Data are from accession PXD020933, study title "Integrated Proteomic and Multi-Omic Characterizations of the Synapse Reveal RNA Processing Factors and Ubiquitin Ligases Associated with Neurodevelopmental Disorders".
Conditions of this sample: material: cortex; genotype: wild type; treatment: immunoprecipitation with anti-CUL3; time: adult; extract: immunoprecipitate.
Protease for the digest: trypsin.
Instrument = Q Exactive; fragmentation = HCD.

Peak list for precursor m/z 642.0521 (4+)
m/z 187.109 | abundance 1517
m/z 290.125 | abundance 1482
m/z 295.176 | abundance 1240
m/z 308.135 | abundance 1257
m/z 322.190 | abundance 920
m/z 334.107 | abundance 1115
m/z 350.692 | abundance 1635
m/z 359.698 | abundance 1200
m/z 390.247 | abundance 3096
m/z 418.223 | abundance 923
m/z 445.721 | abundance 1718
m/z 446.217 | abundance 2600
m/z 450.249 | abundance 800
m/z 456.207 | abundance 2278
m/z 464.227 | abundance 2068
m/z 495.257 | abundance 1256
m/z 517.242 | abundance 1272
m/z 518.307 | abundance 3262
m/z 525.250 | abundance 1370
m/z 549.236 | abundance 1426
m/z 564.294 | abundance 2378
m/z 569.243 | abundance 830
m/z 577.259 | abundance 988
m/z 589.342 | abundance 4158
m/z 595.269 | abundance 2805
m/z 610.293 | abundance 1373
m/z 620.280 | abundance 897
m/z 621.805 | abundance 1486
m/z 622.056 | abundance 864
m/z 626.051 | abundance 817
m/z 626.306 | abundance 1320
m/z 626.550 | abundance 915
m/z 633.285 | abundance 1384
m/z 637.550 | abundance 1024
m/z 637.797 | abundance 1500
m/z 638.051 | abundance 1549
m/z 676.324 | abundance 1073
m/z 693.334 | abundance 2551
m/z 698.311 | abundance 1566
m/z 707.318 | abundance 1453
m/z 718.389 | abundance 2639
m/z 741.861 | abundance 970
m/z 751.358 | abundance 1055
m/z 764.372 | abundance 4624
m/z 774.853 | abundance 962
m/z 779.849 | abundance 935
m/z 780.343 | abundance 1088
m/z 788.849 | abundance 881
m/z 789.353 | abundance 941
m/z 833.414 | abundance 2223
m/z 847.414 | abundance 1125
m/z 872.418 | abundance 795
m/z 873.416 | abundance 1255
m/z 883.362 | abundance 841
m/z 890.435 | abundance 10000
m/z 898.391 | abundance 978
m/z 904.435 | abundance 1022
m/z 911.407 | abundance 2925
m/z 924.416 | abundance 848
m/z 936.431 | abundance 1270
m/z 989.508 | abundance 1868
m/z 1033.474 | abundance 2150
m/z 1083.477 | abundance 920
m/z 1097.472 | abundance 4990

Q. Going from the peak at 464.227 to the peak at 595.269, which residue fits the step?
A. A difference of 131.042 is observed; it matches methionine (M), residue mass 131.040.

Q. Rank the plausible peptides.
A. (ac)-HQGVMVGM(ox)GQKDSYVGDEAQSKR, probability 99%

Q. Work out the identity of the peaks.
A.
  390.25 y3
  518.31 y4
  589.34 y5
  295.18 y5^2+
  718.39 y6
  359.70 y6^2+
  833.41 y7
  890.44 y8
  445.72 y8^2+
  989.51 y9
  495.26 y9^2+
  741.86 y13^2+
  936.43 y17^2+
  308.14 b2
  464.23 b4
  595.27 b5
  751.36 b7
  898.39 b8
  1083.48 b10
  707.32 b13^2+
  788.85 b14^2+
  924.42 b17^2+
  350.69 y6-H2O^2+
  872.42 y8-H2O
  873.42 y8-NH3
  904.44 y17-CH4SO^2+
  290.13 b2-H2O
  446.22 b4-H2O
  577.26 b5-H2O
  676.32 b6-H2O
  698.31 b13-H2O^2+
  779.85 b14-H2O^2+
  780.34 b14-NH3^2+
  626.05 p-CH4SO^4+
  637.55 p-H2O^4+
  637.80 p-NH3^4+
  626.31 p-CH4SO^4+ iso1
  638.05 p-NH3^4+ iso1
  789.35 b14^2+ iso1

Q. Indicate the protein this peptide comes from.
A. Actin, cytoplasmic 2 (ACTG1, P63261, Homo sapiens), residues 40 to 62; it is shared, with other genes numbering 12.

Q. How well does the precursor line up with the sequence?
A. Error +1.8 ppm vs. calculated m/z 642.0510.

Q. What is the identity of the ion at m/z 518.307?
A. The annotation at m/z 518.307 is y4, which stands for the last 4 residues (QSKR), charge 1+.